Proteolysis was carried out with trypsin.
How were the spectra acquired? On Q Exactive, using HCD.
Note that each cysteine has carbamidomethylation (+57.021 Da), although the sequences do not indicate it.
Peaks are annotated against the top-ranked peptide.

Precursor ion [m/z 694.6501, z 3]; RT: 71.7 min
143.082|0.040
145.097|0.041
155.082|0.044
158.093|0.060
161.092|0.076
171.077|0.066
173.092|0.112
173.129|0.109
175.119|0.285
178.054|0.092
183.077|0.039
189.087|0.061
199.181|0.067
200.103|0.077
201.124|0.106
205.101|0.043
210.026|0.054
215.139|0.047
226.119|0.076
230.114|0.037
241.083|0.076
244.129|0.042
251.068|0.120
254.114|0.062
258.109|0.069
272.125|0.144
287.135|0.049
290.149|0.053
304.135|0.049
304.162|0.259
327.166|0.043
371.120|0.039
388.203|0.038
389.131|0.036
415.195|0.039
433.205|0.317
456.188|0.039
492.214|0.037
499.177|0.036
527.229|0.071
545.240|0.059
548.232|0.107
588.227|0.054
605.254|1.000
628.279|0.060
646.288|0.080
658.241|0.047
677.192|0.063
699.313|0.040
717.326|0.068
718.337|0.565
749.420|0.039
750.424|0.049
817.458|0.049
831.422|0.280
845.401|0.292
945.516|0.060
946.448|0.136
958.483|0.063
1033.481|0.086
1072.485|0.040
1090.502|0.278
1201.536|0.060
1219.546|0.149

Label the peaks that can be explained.
175.119 y1+, 304.162 y2+, 433.205 y3+, 548.232 y4+, 605.254 y5+, 718.337 y6+, 831.422 y7+, 946.448 y8+, 1033.481 y9+, 1090.502 y10+, 1219.546 y11+, 189.087 b2+, 492.214 b5+, 158.093 y1-NH3+, 287.135 y2-NH3+, 415.195 y3-H2O+, 588.227 y5-NH3+, 1072.485 y10-H2O+, 1201.536 y11-H2O+, 171.077 b2-H2O+, 272.125 b3-H2O+, 545.240 b6-H2O+, 646.288 b7-H2O+, 717.326 b8-H2O+, 161.092 a2+, 143.082 AA internal, 145.097 AT-CO internal, 155.082 AT-H2O internal, 173.092 AT internal, 200.103 AQ internal, 226.119 AAT-H2O internal, 230.114 QE-CO internal, 244.129 AAT internal, 258.109 QE internal, 304.135 TMA internal, 389.131 EGSD internal

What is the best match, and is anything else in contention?
TSTMAATAQEGSDLLGDEER (prob. 99%)

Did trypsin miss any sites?
Missed sites: 0.